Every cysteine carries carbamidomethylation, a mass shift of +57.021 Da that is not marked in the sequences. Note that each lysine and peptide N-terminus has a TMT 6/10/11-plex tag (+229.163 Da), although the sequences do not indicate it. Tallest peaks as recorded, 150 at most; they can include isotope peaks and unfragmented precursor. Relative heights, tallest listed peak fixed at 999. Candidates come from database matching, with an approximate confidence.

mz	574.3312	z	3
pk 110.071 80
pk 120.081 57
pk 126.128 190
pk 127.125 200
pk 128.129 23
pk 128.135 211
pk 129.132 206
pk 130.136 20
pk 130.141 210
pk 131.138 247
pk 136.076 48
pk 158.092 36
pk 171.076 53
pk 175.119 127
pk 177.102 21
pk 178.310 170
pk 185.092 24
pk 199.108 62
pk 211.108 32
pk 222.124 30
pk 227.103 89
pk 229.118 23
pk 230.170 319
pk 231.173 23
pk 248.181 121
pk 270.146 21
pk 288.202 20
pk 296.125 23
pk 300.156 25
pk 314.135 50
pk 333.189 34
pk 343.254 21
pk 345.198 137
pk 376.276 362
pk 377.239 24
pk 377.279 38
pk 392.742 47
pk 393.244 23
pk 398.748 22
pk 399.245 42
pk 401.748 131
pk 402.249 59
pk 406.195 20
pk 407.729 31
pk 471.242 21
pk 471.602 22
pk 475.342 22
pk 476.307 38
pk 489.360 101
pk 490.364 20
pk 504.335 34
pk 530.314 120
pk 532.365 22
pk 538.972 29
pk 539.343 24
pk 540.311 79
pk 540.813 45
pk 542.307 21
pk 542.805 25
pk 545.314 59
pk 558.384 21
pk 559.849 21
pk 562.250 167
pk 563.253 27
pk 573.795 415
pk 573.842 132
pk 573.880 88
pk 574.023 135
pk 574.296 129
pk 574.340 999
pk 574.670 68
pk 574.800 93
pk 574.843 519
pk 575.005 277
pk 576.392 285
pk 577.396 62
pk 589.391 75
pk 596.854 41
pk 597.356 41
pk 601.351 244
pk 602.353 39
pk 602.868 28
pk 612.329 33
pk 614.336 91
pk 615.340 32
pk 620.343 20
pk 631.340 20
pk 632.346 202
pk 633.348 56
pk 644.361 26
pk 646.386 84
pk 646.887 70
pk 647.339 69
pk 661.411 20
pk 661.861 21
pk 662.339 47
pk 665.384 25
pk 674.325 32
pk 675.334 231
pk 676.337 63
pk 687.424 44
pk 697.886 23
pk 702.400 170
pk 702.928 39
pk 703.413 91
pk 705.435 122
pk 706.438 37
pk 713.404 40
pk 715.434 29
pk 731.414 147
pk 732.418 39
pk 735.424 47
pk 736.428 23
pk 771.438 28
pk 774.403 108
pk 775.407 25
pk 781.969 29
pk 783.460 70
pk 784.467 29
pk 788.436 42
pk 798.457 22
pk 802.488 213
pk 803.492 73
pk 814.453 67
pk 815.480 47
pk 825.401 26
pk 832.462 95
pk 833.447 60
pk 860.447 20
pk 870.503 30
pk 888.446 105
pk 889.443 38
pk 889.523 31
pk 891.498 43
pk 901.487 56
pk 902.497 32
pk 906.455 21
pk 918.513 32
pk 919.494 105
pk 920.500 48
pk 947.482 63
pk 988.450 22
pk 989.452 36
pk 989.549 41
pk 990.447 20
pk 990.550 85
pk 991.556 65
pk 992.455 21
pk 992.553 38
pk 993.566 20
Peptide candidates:
1. N[Deamidated]SLSVTSPESIK - firm
Mods: deamidation on N1; Intensity explained: 38%; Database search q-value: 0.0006; Precursor neutral mass: 1719.972 Da; Order not fixed by the main ion series: S2-L3
Annotated peaks: [(126.13, "reporter"), (127.13, "reporter"), (128.13, "reporter"), (128.14, "reporter"), (129.13, "reporter"), (130.14, "reporter"), (130.14, "reporter"), (131.14, "reporter"), (230.17, "cleaved tag"), (231.17, "cleaved tag isotope"), (296.13, "int. SPE-H2O"), (314.14, "int. SPE"), (345.20, "b1+"), (376.28, "y1+"), (377.28, "y1+ isotope"), (392.74, "y5-H2O++"), (393.24, "y5-H2O++ isotope"), (401.75, "y5++"), (402.25, "y5++ isotope"), (489.36, "y2+"), (490.36, "y2+ isotope"), (545.31, "b3+"), (558.38, "y3-H2O+"), (576.39, "y3+"), (577.40, "y3+ isotope"), (614.34, "b4-H2O+"), (615.34, "b4-H2O+ isotope"), (632.35, "b4+"), (633.35, "b4+ isotope"), (687.42, "y4-H2O+"), (705.44, "y4+"), (706.44, "y4+ isotope"), (713.40, "b5-H2O+"), (731.41, "b5+"), (732.42, "b5+ isotope"), (802.49, "y5+"), (803.49, "y5+ isotope"), (814.45, "b6-H2O+"), (832.46, "b6+"), (889.52, "y6+"), (891.50, "a7+"), (901.49, "b7-H2O+"), (902.50, "b7-H2O+ isotope"), (919.49, "b7+"), (920.50, "b7+ isotope")]

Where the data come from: Species: Arabidopsis thaliana. Digestion enzyme: trypsin. Fragmentation was carried out by HCD, with Orbitrap Fusion Lumos as the instrument.